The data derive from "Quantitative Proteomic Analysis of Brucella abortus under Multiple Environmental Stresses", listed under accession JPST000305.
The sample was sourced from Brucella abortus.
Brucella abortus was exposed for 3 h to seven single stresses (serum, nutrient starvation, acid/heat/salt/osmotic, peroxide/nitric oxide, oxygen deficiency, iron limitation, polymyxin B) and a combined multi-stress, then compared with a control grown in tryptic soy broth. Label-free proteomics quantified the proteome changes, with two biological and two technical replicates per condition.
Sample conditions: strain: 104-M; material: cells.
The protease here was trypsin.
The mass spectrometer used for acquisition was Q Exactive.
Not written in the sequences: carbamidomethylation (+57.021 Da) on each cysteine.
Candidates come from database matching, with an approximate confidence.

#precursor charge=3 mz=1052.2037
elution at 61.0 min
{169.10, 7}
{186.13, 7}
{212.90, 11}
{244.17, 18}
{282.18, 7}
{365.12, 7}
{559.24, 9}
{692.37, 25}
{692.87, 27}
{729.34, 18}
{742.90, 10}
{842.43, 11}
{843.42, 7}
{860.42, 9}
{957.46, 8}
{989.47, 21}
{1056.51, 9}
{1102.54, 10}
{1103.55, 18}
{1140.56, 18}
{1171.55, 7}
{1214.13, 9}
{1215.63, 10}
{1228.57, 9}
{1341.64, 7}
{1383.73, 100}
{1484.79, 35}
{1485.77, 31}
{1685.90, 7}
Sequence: GKEEDAVIDVDGIETVTPAIIEACKQEPK (99%)
Modified residues: only the fixed ones; Matched intensity: 73%; Protein match: Probable acid stress chaperone HdeA (hdeA, Q577F1); Residues: 71-99; Observed mass: 3153.589 Da
Fragment ions:
- y12, 1383.73
- y13, 1484.79
- y12^2+, 692.37
- y8, 989.47
- b7, 729.34
- y2, 244.17
- b8, 842.43
- y9, 1102.54
- y13^2+, 742.90
- y10, 1215.63
- b12, 1228.57
- y7, 860.42
- b10, 1056.51
- b5, 559.24
- b9, 957.46
- b13, 1341.64
- b2-17, 169.10
- internal PAI, 282.18
- y7-17, 843.42
- b11, 1171.55
- b2, 186.13